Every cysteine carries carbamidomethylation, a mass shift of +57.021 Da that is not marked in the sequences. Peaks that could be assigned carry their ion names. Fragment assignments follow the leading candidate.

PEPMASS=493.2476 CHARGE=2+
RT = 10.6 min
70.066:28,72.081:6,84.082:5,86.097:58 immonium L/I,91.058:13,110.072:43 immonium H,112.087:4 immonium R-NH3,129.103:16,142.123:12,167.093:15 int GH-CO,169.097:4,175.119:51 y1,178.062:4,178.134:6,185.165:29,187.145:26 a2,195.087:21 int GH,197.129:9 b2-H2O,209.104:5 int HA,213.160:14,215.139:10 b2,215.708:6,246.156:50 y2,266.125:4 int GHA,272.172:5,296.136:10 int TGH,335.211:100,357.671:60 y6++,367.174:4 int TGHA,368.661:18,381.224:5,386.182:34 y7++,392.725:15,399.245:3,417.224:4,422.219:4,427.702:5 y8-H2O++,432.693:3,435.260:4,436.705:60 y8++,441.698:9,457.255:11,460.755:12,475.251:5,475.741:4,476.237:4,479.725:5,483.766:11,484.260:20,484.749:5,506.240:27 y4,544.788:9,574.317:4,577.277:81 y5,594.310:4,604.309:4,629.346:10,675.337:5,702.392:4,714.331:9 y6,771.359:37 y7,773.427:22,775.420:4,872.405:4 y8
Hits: {"LTGHAMEAR": "99%"}
PTMs: none
Chemical formula: C40H68N14O13S
Theoretical neutral mass: 984.4811 Da
Cleavages seen: 7 of 8
Taxon: Frankia alni
Neutral mass: 984.481 Da

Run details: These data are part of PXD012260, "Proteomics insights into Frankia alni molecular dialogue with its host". Sample: Frankia alni ACN14a. Enzyme: trypsin. The mass spectrometer was Q Exactive.